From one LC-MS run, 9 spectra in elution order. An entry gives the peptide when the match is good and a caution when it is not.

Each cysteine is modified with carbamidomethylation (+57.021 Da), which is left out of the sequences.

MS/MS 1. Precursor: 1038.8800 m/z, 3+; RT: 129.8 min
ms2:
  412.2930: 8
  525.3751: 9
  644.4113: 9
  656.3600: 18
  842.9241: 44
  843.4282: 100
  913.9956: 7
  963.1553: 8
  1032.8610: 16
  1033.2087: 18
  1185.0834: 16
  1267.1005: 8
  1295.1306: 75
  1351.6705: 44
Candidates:
- KVAIIGYGSQGHAQACNLKDSGVDVTVGLR via the M+1 peak (possible)
Fragment assignments: {"y6": 644.4113, "y23^2": 1185.0834, "y25^2": 1295.1306, "y26^2": 1351.6705, "b4": 412.2930, "b5": 525.3751, "y16-H2O^2": 843.4282, "precursor-NH3^3": 1032.8610}

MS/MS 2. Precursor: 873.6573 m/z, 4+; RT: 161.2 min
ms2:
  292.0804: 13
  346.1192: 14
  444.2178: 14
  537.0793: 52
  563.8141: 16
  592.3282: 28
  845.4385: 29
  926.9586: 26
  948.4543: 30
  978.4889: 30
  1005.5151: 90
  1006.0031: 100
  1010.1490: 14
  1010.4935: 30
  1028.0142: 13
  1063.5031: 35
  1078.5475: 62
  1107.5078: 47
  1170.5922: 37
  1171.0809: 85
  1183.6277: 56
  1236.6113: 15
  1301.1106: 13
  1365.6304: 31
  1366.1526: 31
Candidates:
- TAMCNALEEMGQTVEVHHHEVATAGQN[Deamidated]EIGVK (possible)
- TAMCNALEEMGQTVEVHHHEVATAGQ[Deamidated]NEIGVK (unlikely)
Fragment assignments for the first candidate: {"y8": 845.4385, "y18^2": 978.4889, "y19^2": 1028.0142, "y20^2": 1078.5475, "y22^2": 1171.0809, "y23^2": 1236.6113, "y24^2": 1301.1106, "y25^2": 1365.6304, "y26^3": 948.4543, "y28^3": 1010.1490, "y29^3": 1063.5031, "y12-NH3": 1170.5922, "int. MC": 292.0804, "int. CNA": 346.1192}

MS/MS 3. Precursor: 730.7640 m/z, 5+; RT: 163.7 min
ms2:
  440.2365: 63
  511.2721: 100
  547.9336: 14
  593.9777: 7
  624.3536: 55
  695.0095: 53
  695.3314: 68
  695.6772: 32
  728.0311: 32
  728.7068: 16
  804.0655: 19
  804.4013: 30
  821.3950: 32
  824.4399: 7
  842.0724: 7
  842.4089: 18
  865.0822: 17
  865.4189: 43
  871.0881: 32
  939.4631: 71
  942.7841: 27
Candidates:
- KRPGMYTDTSRPNHLAQEVIDNSVDEALAGHAR via the M+1 peak (probable)
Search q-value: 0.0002; Organism: Pseudomonas putida
Fragment assignments: {"y4": 440.2365, "y5": 511.2721, "y6": 624.3536, "y8": 824.4399, "y9": 939.4631, "b14^2": 821.3950, "b14^3": 547.9336, "b18^3": 695.0095, "b19^3": 728.0311, "b21^3": 804.0655, "b22^3": 842.0724, "b23^3": 871.0881, "b21^3+i": 804.4013, "b22^3+i": 842.4089}

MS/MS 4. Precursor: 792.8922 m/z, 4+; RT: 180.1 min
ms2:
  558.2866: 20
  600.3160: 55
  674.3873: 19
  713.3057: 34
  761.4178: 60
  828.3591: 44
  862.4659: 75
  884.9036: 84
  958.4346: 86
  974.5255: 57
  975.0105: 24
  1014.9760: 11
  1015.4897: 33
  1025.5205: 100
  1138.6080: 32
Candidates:
- VASSHCAPKEMGAEEALFILYTSGSTGKPK via the M+2 peak (probable)
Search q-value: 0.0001; Organism: Pseudomonas putida
Fragment assignments: {"y7": 674.3873, "y8": 761.4178, "y9": 862.4659, "y10": 1025.5205, "y11": 1138.6080, "b7": 713.3057, "b16^2": 828.3591, "b17^2": 884.9036, "b18^2": 958.4346, "b19^2": 1014.9760}

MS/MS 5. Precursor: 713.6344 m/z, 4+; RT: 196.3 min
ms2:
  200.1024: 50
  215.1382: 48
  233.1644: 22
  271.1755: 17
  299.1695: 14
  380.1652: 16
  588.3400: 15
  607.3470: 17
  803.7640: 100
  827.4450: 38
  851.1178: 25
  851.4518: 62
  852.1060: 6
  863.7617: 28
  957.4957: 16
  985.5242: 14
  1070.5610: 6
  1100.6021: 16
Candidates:
- AGAVAAPTAGLHFDEALLEKIADKGVER via the M+2 peak (probable)
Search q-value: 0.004; Organism: Pseudomonas putida
Fragment assignments: {"y5": 588.3400, "y17^2": 985.5242, "y19^2": 1070.5610, "y22^3": 803.7640, "y23^3": 827.4450, "y24^3": 851.1178, "b3": 200.1024, "b4": 299.1695, "a4": 271.1755, "y24^3+i": 851.4518}

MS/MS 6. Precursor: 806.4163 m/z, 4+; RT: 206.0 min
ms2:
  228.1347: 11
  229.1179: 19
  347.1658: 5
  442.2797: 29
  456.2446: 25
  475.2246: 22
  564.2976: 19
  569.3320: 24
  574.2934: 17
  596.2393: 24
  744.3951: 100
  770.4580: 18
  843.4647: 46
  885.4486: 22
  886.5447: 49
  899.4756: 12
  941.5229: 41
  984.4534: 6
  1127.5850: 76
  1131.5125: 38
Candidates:
- DLLNLPEGDQGVGMIKPSGSEQIVGLVQGDR via the M+1 peak (probable)
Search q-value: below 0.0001; Organism: Pseudomonas putida
Fragment assignments: {"y3": 347.1658, "y4": 475.2246, "y5": 574.2934, "y7": 744.3951, "y8": 843.4647, "b2": 229.1179, "b4": 456.2446, "b5": 569.3320, "int. LN": 228.1347}

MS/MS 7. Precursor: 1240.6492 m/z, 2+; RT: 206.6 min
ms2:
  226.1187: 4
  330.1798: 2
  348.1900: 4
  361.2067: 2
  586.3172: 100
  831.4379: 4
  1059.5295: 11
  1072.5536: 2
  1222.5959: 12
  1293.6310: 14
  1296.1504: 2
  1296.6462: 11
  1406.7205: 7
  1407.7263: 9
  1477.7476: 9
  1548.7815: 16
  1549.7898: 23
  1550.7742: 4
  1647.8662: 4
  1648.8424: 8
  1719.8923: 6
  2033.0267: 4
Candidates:
- VFTVGGAQAVAALAYGTESVPQVDK via the M+2 peak (probable)
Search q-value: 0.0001; Organism: Pseudomonas putida
Fragment assignments: {"y3": 361.2067, "y5": 586.3172, "y10": 1059.5295, "y11": 1222.5959, "y12": 1293.6310, "y13": 1406.7205, "y14": 1477.7476, "y15": 1548.7815, "y16": 1647.8662, "b3": 348.1900, "b9": 831.4379, "b3-H2O": 330.1798, "int. PQ": 226.1187, "y13+i": 1407.7263, "y15+i": 1549.7898}

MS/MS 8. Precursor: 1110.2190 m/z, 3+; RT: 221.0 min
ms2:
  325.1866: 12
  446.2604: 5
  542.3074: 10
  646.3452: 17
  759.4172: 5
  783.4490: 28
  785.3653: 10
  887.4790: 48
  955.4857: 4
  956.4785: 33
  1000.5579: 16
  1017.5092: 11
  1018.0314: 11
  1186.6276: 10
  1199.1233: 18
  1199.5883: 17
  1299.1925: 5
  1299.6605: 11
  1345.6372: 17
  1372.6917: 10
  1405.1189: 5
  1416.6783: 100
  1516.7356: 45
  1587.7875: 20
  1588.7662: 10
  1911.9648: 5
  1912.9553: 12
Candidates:
- ARGLNTAVGDEGGFAPNLASNEDALGAIAEAVEK via the M+1 peak (probable)
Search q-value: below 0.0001; Organism: Pseudomonas putida
Fragment assignments: {"y4": 446.2604, "y6": 646.3452, "y7": 759.4172, "y9": 887.4790, "y10": 1000.5579, "y12": 1186.6276, "y15": 1516.7356, "y16": 1587.7875, "y19": 1911.9648, "y19^2": 956.4785, "b8": 783.4490, "b10": 955.4857, "b14": 1345.6372, "b15": 1416.6783, "int. PNL": 325.1866, "y19+i": 1912.9553}

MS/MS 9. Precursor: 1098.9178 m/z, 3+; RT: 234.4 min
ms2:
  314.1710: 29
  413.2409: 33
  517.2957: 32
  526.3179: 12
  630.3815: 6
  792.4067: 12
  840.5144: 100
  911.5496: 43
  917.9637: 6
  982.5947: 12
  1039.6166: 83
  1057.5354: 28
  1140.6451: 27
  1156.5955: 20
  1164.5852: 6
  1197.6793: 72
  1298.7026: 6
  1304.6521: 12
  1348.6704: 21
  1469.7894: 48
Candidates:
- IAEVLQGTNMVFITTGM[Oxidation]GGGTGTGAAPIIAEVAK via the M+3 peak (probable)
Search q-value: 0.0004; Organism: Pseudomonas putida
Fragment assignments: {"y5": 517.2957, "y6": 630.3815, "y8": 840.5144, "y9": 911.5496, "y10": 982.5947, "y11": 1039.6166, "y12": 1140.6451, "y13": 1197.6793, "y17": 1469.7894, "b3": 314.1710, "b4": 413.2409, "b5": 526.3179, "b10": 1057.5354, "b11": 1156.5955}

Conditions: The sample derives from Pseudomonas putida KT2440. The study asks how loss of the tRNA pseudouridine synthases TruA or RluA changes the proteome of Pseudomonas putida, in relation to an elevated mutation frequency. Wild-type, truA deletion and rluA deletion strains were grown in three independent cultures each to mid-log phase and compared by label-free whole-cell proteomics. Recorded for this sample: strain: PaW85 (KT2440 isogenic); material: whole cells; genotype: truA deletion; medium: M9 glucose + casamino acids; time: mid-log phase. Proteins were subjected to digestion with trypsin. Analysis was carried out on LTQ Orbitrap XL.